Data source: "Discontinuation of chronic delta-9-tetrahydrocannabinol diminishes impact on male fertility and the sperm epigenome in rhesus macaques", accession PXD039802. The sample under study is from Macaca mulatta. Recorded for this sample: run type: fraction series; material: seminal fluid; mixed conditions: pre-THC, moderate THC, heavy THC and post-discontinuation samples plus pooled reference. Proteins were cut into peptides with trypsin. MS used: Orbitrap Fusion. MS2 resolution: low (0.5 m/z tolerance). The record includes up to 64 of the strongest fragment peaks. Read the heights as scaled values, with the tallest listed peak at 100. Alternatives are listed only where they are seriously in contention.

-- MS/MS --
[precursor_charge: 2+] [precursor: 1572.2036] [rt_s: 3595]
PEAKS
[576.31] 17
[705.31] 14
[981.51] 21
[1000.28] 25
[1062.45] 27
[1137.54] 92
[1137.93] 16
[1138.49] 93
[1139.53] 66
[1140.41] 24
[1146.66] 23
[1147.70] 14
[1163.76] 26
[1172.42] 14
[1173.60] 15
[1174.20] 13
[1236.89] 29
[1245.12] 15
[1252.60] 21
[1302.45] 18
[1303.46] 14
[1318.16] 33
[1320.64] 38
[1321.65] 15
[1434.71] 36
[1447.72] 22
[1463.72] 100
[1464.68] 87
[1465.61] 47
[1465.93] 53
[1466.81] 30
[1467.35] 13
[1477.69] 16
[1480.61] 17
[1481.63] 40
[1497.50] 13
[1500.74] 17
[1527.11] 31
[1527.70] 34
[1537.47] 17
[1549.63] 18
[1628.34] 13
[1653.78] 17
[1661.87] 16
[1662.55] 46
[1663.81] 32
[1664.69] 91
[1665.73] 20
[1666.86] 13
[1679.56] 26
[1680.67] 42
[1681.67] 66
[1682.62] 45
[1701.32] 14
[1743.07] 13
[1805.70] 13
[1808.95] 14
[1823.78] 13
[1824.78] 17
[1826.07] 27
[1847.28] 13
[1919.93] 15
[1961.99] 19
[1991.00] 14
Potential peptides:
- (tmtpro)-C(cam)C(cam)SAGC(cam)ATFC(cam)SLPN(deam)DK(tmtpro)EGSC(cam)PR, probability 25%
Fragment matches: 576.31 = y5, 705.31 = y6, 1000.28 = b6, 1137.54 = y7, 1172.42 = b8, 1252.60 = y8, 1447.72 = y10-NH3, 1664.69 = y12, 1665.73 = y12 M+1, 1679.56 = b12, 1824.78 = y13